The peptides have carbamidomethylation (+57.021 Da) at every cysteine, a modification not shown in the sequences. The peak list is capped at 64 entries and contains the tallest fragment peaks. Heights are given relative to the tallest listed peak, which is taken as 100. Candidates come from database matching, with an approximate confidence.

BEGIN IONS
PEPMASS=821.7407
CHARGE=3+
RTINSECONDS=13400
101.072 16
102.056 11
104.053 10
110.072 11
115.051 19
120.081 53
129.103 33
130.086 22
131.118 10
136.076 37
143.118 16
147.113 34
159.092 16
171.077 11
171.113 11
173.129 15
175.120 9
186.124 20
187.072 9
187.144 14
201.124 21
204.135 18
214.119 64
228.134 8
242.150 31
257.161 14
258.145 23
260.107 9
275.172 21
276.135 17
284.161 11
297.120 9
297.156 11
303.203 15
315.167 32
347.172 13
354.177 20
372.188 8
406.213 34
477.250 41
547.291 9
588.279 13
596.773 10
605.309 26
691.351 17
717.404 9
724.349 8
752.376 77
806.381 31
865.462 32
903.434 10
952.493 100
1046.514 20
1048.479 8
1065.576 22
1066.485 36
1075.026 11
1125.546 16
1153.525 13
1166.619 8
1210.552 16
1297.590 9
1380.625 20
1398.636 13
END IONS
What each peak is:
  147.113 y1 +K
  275.172 y2 +Q
  406.213 y3 +M
  477.250 y4 +A
  605.309 y5 +Q
  752.376 y6 +F
  865.462 y7 +L
  952.493 y8 +S
  1065.576 y9 +I
  1166.619 y10 +T
  1046.514 y18(2+)
  1075.026 y19(2+) +G
  1125.546 y20(2+) +T
  115.051 b1 +(carb)-A
  214.119 b2 +V
  315.167 b3 +T
  372.188 b4 +G
  691.351 b6 +YR
  806.381 b7 +D
  903.434 b8 +P
  1153.525 b10 +YS
  1210.552 b11 +G
  1297.590 b12 +S
  1398.636 b13 +T
  129.103 y1-H2O
  130.086 y1-NH3
  257.161 y2-H2O
  258.145 y2-NH3
  588.279 y5-NH3
  297.156 b3-H2O
  354.177 b4-H2O
  1048.479 b9-H2O
  596.773 b11-H2O(2+)
  1380.625 b13-H2O
  186.124 a2
  173.129 internal VT-CO
  201.124 internal VT
  260.107 internal MQ
  276.135 internal FQ
  347.172 internal FQA
  101.072 Imm-Q
  104.053 Imm-M
  120.081 Imm-F
  136.076 Imm-Y
Assignment: (carb)-AVTGYRDPYSGSTISLFQAMQK - 99%
Modified residues: carbamylation on the N-terminus
Molecular formula: C108H167N29O35S
Calculated mass: 2462.1900 Da
Cleavages seen: 19 of 21
Protein: Plectin (PLEC, Q15149)
Protein's organism: Homo sapiens
Order taken from the database: Y5-R6, Y9-S10

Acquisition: Taxon: Homo sapiens. Recorded for this sample: material: cell line; strain: KURAMOCHI. Proteins were proteolysed with trypsin. The data were collected using HCD fragmentation.